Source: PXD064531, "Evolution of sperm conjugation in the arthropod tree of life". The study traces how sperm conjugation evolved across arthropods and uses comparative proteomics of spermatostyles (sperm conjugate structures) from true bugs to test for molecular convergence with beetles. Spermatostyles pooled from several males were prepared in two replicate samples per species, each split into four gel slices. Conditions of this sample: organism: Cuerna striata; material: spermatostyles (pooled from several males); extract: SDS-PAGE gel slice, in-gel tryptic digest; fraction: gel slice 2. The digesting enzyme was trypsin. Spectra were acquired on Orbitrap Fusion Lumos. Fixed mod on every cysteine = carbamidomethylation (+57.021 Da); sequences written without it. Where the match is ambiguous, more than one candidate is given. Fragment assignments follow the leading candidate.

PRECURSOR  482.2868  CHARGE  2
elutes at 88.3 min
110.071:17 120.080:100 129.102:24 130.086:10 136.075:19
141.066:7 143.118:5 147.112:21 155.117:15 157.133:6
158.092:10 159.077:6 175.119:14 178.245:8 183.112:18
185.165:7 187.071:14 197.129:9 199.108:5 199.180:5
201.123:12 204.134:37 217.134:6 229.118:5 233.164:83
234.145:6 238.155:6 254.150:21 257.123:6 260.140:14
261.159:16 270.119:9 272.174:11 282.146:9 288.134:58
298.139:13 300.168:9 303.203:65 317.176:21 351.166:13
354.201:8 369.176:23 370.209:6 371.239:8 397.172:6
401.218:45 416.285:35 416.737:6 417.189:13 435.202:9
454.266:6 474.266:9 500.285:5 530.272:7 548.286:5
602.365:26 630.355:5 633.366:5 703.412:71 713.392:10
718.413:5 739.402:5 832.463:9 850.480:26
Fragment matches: y1 at 147.112; y2 at 204.134; y3 at 303.203; y4 at 416.285; y5 at 602.365; y6 at 703.412; y7 at 850.480; b2 at 261.159; b4 at 548.286; y1-H2O at 129.102; y1-NH3 at 130.086; y7-H2O at 832.463; y7-H2O++ at 416.737; b4-H2O at 530.272; a2 at 233.164; internal TW-CO at 260.140; internal WI-CO at 272.174; internal TW at 288.134; internal WI at 300.168; internal TWI at 401.218; internal FTW-H2O at 417.189; internal FTW at 435.202; internal TWIV at 500.285; F immonium at 120.080
Potential peptides:
- LFTWIVGK: 99%
Modified residues: none; Calculated mass: 962.5589 Da; Matched intensity: 64%; Bonds covered: 7 of 7; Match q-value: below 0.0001